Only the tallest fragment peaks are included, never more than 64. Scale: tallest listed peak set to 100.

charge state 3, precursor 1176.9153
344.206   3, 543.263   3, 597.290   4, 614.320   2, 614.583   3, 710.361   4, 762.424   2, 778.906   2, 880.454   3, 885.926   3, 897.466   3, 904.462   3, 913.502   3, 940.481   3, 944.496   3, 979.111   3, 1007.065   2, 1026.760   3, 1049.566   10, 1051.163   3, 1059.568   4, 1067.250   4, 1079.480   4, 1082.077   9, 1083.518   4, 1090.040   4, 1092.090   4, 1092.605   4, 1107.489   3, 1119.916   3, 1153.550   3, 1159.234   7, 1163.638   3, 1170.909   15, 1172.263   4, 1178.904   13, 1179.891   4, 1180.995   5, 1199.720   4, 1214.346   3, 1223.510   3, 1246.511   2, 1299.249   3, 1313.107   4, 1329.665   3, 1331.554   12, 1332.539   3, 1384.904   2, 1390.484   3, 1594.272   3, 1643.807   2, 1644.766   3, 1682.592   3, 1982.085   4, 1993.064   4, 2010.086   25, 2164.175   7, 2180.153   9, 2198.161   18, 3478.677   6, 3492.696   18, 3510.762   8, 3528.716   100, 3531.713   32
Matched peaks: y6-NH3 = 597.290 | y6 = 614.320 | b18-NH3 2+ = 940.481 | y20 2+ = 1079.480 | precursor-H2O 3+ = 1170.909 | y12 = 1331.554 | a19 = 1982.085 | b19-NH3 = 1993.064 | b19 = 2010.086 | b21-H2O = 2180.153 | b21 = 2198.161 | precursor = 3528.716
Rank 1: QITPPTAELHLVAPDLEALSTPDSC(cam)EENNAAPK, 60%
Observed mass: 3527.724 Da

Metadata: Source species: Mus musculus. The sample: material: sperm from caudal epididymis; time: 8 weeks old; multiplexed genotypes: Tmem232 knockout and wild type. The peptides result from digestion with trypsin. Acquisition instrument: timsTOF Pro. Peaks come from MaxQuant's processed lists, in which most multiply charged fragments are given as 1+.